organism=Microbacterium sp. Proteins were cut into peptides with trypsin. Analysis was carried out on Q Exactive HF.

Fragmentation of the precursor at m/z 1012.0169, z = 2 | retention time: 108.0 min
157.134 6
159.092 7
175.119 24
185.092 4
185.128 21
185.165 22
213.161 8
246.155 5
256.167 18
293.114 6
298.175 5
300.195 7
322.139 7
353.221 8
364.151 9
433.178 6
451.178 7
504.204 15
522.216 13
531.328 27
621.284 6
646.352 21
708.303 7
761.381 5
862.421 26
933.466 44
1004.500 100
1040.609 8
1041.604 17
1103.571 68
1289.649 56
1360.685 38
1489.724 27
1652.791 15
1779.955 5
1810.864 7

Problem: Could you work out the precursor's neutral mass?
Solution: 2022.019 Da, from (m/z − 1.00728) × 2.

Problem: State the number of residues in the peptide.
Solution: 19 residues.

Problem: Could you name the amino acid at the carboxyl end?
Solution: Arginine, R.

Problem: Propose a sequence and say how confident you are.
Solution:
1. IVSAYEAWVAATDDLATAR (confidence 90%)

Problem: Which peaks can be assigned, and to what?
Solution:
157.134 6 internal-LA-CO
159.092 7 imm W
175.119 24 y1
185.092 4 n/a
185.128 21 internal-LA
185.165 22 a2
213.161 8 b2
246.155 5 y2
256.167 18 n/a
293.114 6 internal-YE
298.175 5 n/a
300.195 7 b3
322.139 7 internal-SAY
353.221 8 b4-H2O
364.151 9 internal-AYE
433.178 6 n/a
451.178 7 n/a
504.204 15 n/a
522.216 13 n/a
531.328 27 y5
621.284 6 n/a
646.352 21 y6
708.303 7 n/a
761.381 5 y7
862.421 26 y8
933.466 44 y9
1004.500 100 y10
1040.609 8 n/a
1041.604 17 n/a
1103.571 68 y11
1289.649 56 y12
1360.685 38 y13
1489.724 27 y14
1652.791 15 y15
1779.955 5 n/a
1810.864 7 y17